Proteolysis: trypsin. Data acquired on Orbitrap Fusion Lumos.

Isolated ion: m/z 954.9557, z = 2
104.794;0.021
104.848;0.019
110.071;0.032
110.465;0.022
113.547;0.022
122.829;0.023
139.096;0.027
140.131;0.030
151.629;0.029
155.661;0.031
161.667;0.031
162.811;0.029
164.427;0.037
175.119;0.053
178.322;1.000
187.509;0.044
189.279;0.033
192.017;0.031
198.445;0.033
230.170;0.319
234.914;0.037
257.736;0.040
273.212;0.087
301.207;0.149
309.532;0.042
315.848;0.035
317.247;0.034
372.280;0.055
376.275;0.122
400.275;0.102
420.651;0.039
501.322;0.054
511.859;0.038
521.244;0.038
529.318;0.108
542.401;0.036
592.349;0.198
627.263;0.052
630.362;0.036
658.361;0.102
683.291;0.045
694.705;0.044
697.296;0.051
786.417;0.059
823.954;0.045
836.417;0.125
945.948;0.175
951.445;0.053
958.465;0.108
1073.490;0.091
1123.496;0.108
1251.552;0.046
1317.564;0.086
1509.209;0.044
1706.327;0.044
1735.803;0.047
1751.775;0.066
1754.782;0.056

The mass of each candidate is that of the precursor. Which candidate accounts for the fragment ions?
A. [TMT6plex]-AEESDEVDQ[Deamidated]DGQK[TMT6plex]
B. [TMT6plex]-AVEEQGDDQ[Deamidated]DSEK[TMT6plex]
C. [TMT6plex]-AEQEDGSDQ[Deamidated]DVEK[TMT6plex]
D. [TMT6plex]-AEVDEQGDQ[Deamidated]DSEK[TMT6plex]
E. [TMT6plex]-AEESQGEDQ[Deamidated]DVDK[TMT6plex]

Choice B ([TMT6plex]-AVEEQGDDQ[Deamidated]DSEK[TMT6plex]). Matched b and y ions per candidate: 2 for A, 14 for B, 2 for C, 9 for D and 2 for E.

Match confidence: high
Peak identities: 230.170 whole tag, 592.349 y3, 945.948 prec-H2O 2+, 301.207 b1, 836.417 y5, 376.275 y1, 1123.496 y8, 529.318 b3, 958.465 b7, 400.275 b2, 658.361 b4, 1073.490 b8, 273.212 a1, 1317.564 b10, 786.417 b5, 372.280 a2, 501.322 a3, 951.445 y6, 1251.552 y9, 630.362 a4